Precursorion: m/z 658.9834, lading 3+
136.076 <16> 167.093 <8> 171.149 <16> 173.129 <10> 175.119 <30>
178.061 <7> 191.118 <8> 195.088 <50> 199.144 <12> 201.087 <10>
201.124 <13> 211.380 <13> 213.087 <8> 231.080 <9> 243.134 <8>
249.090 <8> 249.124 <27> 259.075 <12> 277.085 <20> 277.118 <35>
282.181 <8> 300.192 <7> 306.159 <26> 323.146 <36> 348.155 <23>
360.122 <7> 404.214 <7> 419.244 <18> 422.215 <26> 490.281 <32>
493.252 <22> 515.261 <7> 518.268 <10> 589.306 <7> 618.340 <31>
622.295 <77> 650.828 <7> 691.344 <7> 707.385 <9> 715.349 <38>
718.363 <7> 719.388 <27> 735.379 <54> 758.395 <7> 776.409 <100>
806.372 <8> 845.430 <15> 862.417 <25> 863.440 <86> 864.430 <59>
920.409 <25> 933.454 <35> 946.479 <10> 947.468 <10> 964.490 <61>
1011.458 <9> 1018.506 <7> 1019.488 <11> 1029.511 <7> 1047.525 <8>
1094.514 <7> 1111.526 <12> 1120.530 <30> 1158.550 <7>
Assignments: 167.09 is a(2) | 175.12 is y(1) | 195.09 is b(2) | 201.09 is int. AE | 231.08 is int. M[Oxidation]T-H2O | 243.13 is int. EI | 249.09 is int. M[Oxidation]T | 259.08 is int. EM[Oxidation]-H2O | 277.09 is int. EM[Oxidation] | 306.16 is y(2) | 323.15 is b(3) | 419.24 is y(3) | 422.22 is b(4) | 490.28 is y(4) | 493.25 is b(5) | 618.34 is y(5) | 622.30 is b(6) | 707.39 is a(7) | 719.39 is y(6) | 735.38 is b(7) | 758.40 is y(7)-H2O | 776.41 is y(7) | 845.43 is y(8)-H2O | 863.44 is y(8) | 946.48 is y(9)-H2O | 947.47 is y(9)-NH3 | 964.49 is y(9) | 1011.46 is b(9) | 1047.53 is y(10)-CH4SO | 1111.53 is y(10)
Rank 1: GHQVAEIEM[Oxidation]TSGTQAIMR - 99%
PTMs: oxidation on M9; Elemental formula: C80H135N25O29S2; Precursor error: -0.8 ppm; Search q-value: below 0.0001; From protein: Glutathione hydrolase proenzyme (ggt, Q0KCN2); Neutral mass: 1973.928 Da; Residues the ladder does not order: G1-H2

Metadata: The material is from Cupriavidus necator H16. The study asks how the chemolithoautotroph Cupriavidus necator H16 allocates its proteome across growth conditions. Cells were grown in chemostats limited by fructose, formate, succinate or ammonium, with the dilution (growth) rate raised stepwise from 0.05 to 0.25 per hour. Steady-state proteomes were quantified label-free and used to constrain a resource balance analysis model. Sample details: strain: H16 (DSM 428); genome: GCA_000009285.2; material: whole cells; setting: chemostat steady state; medium: minimal medium, ammonium limitation (fructose carbon source); dilution rate: 0.20 per hour. Digestion enzyme: trypsin. Instrument = Q Exactive HF; fragmentation = HCD.